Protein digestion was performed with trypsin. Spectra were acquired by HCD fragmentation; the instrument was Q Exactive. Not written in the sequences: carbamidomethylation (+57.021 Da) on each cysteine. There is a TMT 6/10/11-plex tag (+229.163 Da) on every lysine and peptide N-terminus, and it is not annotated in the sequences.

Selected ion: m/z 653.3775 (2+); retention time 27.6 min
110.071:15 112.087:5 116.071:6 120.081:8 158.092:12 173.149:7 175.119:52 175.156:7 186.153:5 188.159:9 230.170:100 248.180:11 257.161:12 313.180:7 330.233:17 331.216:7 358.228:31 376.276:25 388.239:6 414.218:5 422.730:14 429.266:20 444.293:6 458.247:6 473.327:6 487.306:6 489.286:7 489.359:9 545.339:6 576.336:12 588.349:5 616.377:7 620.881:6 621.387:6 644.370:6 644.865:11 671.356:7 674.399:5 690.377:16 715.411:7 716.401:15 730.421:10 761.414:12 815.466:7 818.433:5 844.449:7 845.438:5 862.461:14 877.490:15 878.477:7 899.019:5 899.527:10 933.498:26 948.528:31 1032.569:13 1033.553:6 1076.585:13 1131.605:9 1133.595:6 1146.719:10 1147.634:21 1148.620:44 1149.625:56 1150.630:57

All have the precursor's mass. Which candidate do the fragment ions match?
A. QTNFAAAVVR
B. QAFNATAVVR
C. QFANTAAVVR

Best fit: B

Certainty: confident
Assigned peaks: 112.087 -> R-NH3 immonium | 120.081 -> F immonium | 158.092 -> y1-NH3 | 175.119 -> y1 | 230.170 -> cleaved tag | 257.161 -> y2-NH3 | 330.233 -> a1 | 358.228 -> b1 | 429.266 -> b2 | 444.293 -> y4 | 545.339 -> y5 | 576.336 -> b3 | 616.377 -> y6 | 644.370 -> precursor-H2O²⁺ | 644.865 -> precursor-NH3²⁺ | 690.377 -> b4 | 730.421 -> y7 | 761.414 -> b5 | 844.449 -> b6-H2O | 845.438 -> b6-NH3 | 862.461 -> b6 | 877.490 -> y8 | 933.498 -> b7 | 948.528 -> y9 | 1032.569 -> b8